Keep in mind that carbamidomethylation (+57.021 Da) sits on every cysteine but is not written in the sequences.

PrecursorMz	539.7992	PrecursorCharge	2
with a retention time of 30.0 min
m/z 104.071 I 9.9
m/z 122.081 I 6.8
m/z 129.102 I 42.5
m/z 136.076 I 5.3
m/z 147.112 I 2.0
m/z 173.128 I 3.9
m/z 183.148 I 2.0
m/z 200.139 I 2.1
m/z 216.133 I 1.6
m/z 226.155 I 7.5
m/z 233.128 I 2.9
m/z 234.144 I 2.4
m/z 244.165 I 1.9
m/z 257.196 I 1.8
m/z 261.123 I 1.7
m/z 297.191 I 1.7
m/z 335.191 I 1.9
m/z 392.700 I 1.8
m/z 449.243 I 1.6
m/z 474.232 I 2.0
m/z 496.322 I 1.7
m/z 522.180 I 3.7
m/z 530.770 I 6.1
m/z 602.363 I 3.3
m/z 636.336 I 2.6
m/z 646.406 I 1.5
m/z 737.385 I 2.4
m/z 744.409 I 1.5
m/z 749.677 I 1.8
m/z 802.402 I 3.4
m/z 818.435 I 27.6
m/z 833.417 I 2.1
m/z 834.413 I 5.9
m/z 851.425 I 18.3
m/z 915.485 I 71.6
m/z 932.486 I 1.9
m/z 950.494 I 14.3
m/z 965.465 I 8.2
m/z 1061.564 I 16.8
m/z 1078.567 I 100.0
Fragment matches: y1 147.112; y2 234.144; y3 335.191; y6 636.336; y7 737.385; y8 851.425; y9 950.494; b7 744.409; b9 932.486; y1-18 129.102; y2-18 216.133; y8-18 833.417
Proposed sequence: KVNTGLMTSK
ID confidence: 0.90
Molecular formula: C45H83N13O15S | Calculated mass: 1077.5852 Da | Explained intensity: 23% | Bonds covered: 7 of 9 | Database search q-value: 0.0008 | Protein: CAP-Gly domain-containing linker protein 4 (CLIP4, Q8N3C7) | Position in protein: 385-394 | Taxon: Homo sapiens

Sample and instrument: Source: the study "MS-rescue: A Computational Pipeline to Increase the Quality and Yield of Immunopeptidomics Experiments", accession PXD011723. The sample was taken from Homo sapiens. No protease was added before measurement. Instrument | Orbitrap Fusion Lumos.